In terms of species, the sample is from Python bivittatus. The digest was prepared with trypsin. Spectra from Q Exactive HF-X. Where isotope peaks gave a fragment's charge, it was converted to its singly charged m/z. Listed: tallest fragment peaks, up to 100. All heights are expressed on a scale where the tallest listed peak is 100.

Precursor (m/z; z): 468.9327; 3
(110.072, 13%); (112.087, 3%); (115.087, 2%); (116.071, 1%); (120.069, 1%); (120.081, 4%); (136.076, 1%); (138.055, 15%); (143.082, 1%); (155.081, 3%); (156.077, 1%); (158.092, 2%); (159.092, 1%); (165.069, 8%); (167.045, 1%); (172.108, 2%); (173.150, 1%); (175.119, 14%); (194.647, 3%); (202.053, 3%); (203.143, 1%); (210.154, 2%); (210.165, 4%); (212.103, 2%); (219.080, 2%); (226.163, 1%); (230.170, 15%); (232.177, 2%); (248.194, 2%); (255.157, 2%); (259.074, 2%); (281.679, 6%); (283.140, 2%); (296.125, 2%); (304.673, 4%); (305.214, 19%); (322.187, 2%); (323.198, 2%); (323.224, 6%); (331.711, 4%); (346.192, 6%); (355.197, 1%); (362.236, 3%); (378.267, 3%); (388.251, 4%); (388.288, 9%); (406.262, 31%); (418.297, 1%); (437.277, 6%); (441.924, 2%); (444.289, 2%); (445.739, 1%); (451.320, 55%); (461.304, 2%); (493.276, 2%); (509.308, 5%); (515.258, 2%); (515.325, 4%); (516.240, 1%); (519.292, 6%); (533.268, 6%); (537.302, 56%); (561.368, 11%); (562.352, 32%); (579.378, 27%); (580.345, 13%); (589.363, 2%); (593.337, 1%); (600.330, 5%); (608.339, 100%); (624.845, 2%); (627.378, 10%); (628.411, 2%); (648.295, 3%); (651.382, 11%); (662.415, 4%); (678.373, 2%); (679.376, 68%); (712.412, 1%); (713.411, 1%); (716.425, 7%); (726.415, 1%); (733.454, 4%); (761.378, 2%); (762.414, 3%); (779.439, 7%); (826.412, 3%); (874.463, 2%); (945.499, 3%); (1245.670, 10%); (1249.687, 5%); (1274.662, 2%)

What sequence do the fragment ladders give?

Precursor m/z 468.9327 at 3+ works out to 1403.776 Da neutral mass.

y ions read from the C-terminal end; the starting point is water plus a proton (19.018):
y1 451.320: +432.302 = K(+304.21)
y2 579.378: +128.058 = Q
y3 726.415: +147.037 = M(+15.99)
Going from the last y ion to the whole peptide (MH+): 678.37 = an unassigned stretch

For the b series, read from the N-terminus and start from a proton (1.007):
b1 406.262: +405.255 = T with the terminal +304.21
b2 537.302: +131.040 = M
b3 608.339: +71.037 = A
b4 679.376: +71.037 = A
b5 826.412: +147.036 = M(+15.99)
Going from the last b ion to the whole peptide (MH+ minus water): 560.36 = a gap, perhaps K(+304.21) + Q

Match = [TMTpro]-TMAAM[Oxidation]QK[TMTpro], mass (calc.) = 1403.776 Da.

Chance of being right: 99%
Matched peaks: b3 = 608.339, b4 = 679.376, b2 = 537.302, y1 = 451.320, y2-NH3 = 562.352, b1 = 406.262, y2 = 579.378, tag ion = 305.214, a3 = 580.345, y2-H2O = 561.368, a4 = 651.382, y4-H2O = 779.439, b2-H2O = 519.292, y2-NH3(2+) = 281.679, a2 = 509.308, y3-CH4SO = 662.415, y4-CH4SO = 733.454, a1 = 378.267, b5 = 826.412, b5-CH4SO = 762.414, int AA-CO = 115.087, int AM[Oxidation] = 219.080, y3 = 726.415, y1(2+) = 226.163, y3-NH3(2+) = 355.197, int AA = 143.082